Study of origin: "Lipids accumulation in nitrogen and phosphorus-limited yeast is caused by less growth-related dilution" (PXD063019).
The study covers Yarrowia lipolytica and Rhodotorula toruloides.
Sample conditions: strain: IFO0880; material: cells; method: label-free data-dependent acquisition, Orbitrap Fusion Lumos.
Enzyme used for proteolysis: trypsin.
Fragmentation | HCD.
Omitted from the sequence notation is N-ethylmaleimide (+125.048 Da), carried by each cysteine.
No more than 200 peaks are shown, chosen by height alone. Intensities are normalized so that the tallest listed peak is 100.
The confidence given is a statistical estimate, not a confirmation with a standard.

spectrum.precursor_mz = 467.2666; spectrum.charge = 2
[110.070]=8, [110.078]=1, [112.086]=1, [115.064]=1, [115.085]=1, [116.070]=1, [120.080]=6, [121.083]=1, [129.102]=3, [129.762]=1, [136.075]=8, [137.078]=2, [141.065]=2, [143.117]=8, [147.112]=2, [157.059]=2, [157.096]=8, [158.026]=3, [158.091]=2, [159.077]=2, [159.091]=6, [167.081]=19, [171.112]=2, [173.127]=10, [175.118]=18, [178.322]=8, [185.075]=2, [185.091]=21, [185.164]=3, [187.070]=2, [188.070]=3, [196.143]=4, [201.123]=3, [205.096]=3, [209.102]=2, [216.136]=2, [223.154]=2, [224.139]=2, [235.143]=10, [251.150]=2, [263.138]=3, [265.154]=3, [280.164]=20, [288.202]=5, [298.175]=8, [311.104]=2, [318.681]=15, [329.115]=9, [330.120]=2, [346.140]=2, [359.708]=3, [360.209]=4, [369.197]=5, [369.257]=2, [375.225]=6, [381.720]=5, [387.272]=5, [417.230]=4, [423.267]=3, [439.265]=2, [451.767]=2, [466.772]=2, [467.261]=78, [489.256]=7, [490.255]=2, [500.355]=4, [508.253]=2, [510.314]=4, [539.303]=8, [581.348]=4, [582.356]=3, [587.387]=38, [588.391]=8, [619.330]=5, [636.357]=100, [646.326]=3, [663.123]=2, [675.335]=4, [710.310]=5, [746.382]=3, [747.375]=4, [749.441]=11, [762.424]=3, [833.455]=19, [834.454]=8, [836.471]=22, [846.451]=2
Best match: PSLPGLGHR [very strong]
Modified residues: none; Formula: C41H68N14O11; Calculated mass: 932.5192 Da; Mass error: -0.6 ppm; Share of listed intensity explained: 47%; Bonds covered: 6 of 8; Neutral mass: 932.519 Da; Termini: one end was not made by the enzyme; Order taken from the database: G5-L6, G7-H8
Explained peaks:
| m/z | ion |
|---|---|
| 175.118 | y1 |
| 369.197 | y3 |
| 539.303 | y5 |
| 636.357 | y6 |
| 318.681 | y6++ |
| 749.441 | y7 |
| 375.225 | y7++ |
| 836.471 | y8 |
| 185.091 | b2 |
| 298.175 | b3 |
| 158.091 | y1-NH3 |
| 619.330 | y6-NH3 |
| 167.081 | b2-H2O |
| 280.164 | b3-H2O |
| 157.096 | a2 |
| 143.117 | internal-GL-CO |
| 171.112 | internal-GL |
| 173.127 | internal-SL-CO |
| 201.123 | internal-SL |
| 110.070 | immonium H |
| 112.086 | immonium R-NH3 |